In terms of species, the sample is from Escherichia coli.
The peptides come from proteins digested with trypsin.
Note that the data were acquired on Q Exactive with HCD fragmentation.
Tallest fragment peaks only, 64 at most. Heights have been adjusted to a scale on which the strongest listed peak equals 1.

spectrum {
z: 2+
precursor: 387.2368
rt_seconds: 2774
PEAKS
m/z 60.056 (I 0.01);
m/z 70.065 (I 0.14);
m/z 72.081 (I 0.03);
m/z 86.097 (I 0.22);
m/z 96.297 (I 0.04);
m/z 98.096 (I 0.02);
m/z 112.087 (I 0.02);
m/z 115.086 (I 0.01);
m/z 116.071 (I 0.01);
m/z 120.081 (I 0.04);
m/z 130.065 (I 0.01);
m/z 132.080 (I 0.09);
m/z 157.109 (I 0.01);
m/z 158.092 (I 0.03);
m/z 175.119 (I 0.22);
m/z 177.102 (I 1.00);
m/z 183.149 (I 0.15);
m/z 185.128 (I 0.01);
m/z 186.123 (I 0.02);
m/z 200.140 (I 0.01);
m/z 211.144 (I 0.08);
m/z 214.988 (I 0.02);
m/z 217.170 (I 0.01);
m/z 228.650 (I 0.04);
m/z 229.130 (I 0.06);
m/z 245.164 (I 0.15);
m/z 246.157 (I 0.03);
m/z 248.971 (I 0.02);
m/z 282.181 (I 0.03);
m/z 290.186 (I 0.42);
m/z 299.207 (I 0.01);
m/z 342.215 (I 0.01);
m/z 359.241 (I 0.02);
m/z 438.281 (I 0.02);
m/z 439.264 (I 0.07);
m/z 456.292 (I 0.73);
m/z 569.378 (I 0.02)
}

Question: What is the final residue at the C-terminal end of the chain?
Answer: It is arginine (R).

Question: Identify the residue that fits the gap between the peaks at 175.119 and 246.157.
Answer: Taking the difference yields 71.038, in agreement with alanine (A), residue mass 71.037.

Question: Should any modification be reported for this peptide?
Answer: No.

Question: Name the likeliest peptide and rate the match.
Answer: LPGFIAR
P(correct): 90%
Other possibilities: none

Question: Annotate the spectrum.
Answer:
- 70.065: immonium P
- 86.097: immonium L/I
- 112.087: immonium R-NH3
- 120.081: immonium F
- 157.109: y1-H2O
- 158.092: y1-NH3
- 175.119: y1
- 183.149: a2
- 211.144: b2
- 229.130: y2-NH3
- 246.157: y2
- 342.215: y3-NH3
- 359.241: y3